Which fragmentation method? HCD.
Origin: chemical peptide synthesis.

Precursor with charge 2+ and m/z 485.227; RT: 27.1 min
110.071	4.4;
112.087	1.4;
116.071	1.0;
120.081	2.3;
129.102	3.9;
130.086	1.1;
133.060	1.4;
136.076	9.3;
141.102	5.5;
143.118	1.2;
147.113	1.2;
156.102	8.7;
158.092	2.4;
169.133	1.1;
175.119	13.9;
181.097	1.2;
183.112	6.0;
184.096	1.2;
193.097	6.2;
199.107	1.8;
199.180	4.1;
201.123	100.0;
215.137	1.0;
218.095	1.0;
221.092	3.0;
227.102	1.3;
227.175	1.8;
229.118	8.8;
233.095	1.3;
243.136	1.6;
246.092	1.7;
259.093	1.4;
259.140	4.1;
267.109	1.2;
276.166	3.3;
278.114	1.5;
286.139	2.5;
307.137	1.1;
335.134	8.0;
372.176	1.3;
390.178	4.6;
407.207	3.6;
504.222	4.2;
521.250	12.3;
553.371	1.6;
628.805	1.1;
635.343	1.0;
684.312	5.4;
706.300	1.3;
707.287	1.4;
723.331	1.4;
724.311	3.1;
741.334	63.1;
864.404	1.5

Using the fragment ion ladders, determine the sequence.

Precursor m/z 485.227 at 2+ works out to 968.439 Da neutral mass.

In the y series, reading runs from the C-terminus and begins at water plus a proton (19.018):
y1 175.119: +156.101 = R
y2 276.166: +101.047 = T
y3 407.207: +131.041 = M
y4 521.250: +114.043 = N
y5 684.312: +163.062 = Y
y6 741.334: +57.022 = G
Final y -> MH+: 228.11 = possibly D + L/I, or E + V, or M + P (order not shown)

In the b series, reading runs from the N-terminus and begins at a proton (1.007):
b2 229.118: +228.111 = possibly D + L/I, or E + V, or M + P (order not shown)
b3 286.139: +57.021 = G

So far the sequence reads <228.111>GYNMTR, with masses in place of the unread parts.

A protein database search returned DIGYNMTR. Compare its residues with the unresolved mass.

- DI: calculated 228.111, observed 228.111
Peptide mass: 968.439 Da (calculated).

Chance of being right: 0.99
Assigned peaks:
y1+ 175.119
y2+ 276.166
y3+ 407.207
y4+ 521.250
y5+ 684.312
y6+ 741.334
b2+ 229.118
b3+ 286.139
y1-NH3+ 158.092
y2-NH3+ 259.140
y3-NH3+ 390.178
y4-NH3+ 504.222
y6-H2O+ 723.331
y6-NH3+ 724.311
a2+ 201.123
internal GY-CO 193.097
internal NM-CO 218.095
internal GY 221.092
internal MT 233.095
internal NM 246.092
internal YN 278.114
internal GYN 335.134
immonium R-NH3 112.087
immonium Y 136.076